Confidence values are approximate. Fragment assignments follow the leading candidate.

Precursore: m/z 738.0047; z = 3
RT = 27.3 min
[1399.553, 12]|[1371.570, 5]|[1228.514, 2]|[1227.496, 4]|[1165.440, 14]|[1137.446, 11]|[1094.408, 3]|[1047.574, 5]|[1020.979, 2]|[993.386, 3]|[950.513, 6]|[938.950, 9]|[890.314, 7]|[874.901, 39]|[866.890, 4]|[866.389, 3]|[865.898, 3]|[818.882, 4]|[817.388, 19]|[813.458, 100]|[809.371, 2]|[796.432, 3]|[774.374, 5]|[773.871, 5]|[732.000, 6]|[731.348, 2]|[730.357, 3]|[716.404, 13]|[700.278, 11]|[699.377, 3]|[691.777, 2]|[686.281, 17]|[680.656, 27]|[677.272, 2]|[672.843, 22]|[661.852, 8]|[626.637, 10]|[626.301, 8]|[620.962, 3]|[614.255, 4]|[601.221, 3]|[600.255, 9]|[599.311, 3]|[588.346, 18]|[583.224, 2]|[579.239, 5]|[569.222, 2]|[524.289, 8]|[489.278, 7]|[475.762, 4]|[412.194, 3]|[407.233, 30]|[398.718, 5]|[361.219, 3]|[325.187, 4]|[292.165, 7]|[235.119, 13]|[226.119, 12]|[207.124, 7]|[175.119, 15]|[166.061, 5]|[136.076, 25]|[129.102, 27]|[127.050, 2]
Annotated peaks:
mz,ion
175.12,y1
361.22,y3
489.28,y4
588.35,y5
716.40,y6
813.46,y7
407.23,y7²⁺
950.51,y8
475.76,y8²⁺
1047.57,y9
524.29,y9²⁺
661.85,y12²⁺
730.36,y13²⁺
773.87,y14²⁺
817.39,y15²⁺
874.90,y16²⁺
938.95,y17²⁺
626.30,y17³⁺
680.66,y18³⁺
579.24,b5
890.31,b8
1094.41,b10
1165.44,b11
583.22,b11²⁺
1399.55,b13
700.28,b13²⁺
699.38,y6-NH3
796.43,y7-NH3
398.72,y7-NH3²⁺
865.90,y16-H2O²⁺
866.39,y16-NH3²⁺
1137.45,a11
732.00,parent-H2O³⁺
207.12,internal PH-CO
226.12,internal PQ
235.12,internal PH
292.17,internal YK
325.19,internal PQV
136.08,Y immonium
626.64,y17³⁺ 13C
774.37,y14²⁺ 13C
866.89,y16-NH3²⁺ 13C
Leading candidate: GDYKDSSDFGAPHPQVQSVR + a sodium ion in place of a proton (+21.982 Da) (site open) (0.90)
Source protein: Beta-crystallin B2 (CRYBB2, P43320); Residues: 169-188; Taxon: Homo sapiens

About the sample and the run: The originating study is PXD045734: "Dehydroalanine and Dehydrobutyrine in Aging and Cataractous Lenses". Sample source (organism): Homo sapiens. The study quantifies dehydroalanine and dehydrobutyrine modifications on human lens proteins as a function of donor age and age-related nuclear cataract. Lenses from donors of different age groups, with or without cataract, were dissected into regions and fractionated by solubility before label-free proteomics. Sample conditions: material: lens fiber cells; extract: urea-insoluble fraction. Digested with trypsin. Fragmentation was carried out by HCD, with Q Exactive as the instrument.